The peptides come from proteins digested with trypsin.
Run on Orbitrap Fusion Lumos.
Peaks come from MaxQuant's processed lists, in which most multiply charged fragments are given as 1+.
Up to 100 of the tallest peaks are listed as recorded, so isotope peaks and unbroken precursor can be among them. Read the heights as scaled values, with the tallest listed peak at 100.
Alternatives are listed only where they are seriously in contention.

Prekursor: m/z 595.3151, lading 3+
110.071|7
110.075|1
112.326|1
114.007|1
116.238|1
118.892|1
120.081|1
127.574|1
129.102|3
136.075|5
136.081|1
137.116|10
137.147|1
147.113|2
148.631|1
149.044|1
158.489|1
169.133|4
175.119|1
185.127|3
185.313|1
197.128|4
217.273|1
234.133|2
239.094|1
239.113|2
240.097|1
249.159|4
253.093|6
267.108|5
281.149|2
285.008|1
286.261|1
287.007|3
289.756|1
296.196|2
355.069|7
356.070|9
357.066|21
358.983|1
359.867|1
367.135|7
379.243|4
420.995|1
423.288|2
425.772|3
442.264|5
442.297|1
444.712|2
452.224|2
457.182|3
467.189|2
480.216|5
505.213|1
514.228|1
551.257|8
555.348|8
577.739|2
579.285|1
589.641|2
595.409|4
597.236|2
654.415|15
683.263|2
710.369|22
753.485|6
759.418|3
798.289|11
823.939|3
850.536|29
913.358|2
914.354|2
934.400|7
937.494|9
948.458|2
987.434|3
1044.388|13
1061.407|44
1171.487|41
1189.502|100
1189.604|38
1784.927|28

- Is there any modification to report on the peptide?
  Yes, it has a heavy SILAC label on K8 and a heavy SILAC label on R16.

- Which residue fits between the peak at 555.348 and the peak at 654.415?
  The gap comes to 99.067. The residue that fits is valine (V), residue mass 99.068.

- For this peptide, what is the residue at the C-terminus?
  Arginine (R)

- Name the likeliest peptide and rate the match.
  HEEAESDK(+8)PVVIGSIR(+10) [99%]

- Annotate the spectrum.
  185.13 → y1
442.26 → y4
555.35 → y5
654.42 → y6
753.49 → y7
850.54 → y8
425.77 → y8 2+
759.42 → y14 2+
823.94 → y15 2+
267.11 → b2
467.19 → b4
683.26 → b6
798.29 → b7
934.40 → b8
239.11 → a2
589.64 → p-NH3 3+
296.20 → internal-PVV
110.07 → immonium H

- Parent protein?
  Beta/gamma crystallin domain-containing protein 1 (CRYBG1, Q9Y4K1), residues 1507 to 1522.

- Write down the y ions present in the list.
  y1, y4, y5, y6, y7, y8, y14 and y15.

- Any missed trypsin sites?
  There are none.